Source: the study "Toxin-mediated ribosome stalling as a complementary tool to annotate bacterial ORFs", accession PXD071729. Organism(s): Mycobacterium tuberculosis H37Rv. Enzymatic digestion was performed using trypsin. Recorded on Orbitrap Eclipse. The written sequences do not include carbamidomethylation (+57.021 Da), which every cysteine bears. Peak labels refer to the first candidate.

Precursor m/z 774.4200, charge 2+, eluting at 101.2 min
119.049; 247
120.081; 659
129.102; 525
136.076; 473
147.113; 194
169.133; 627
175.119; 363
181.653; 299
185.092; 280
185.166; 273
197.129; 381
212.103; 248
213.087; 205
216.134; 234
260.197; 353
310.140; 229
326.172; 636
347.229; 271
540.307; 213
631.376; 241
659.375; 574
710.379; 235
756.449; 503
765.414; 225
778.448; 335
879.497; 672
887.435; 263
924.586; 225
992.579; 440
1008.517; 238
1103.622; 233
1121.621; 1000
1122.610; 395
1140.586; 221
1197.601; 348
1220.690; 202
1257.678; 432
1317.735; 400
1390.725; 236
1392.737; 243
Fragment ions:
  260.197 y2 +KI
  347.229 y3 +S
  631.376 y6 +GQV
  778.448 y7 +F
  879.497 y8 +T
  992.579 y9 +L
  1121.621 y10 +E
  1220.690 y11 +V
  1317.735 y12 +P
  659.375 y12 2+
  213.087 b2-H2O
  310.140 b3-H2O
  765.414 parent-H2O 2+
  169.133 internal PV-CO
  197.129 internal PV
  216.134 internal SK
  326.172 internal PVE
  540.307 internal PVELT
  120.081 imm. F
Likeliest peptide: ETPVELTFGQVSKI
Confidence: 99%
Calculated mass: 1546.8243 Da
Precursor mass error: +0.8 ppm
Matched intensity: 55%
Bonds covered: 9 of 13
Protein's organism: Mycobacterium tuberculosis
Order not shown by the fragments: E1-T2, G9-V11, K13-I14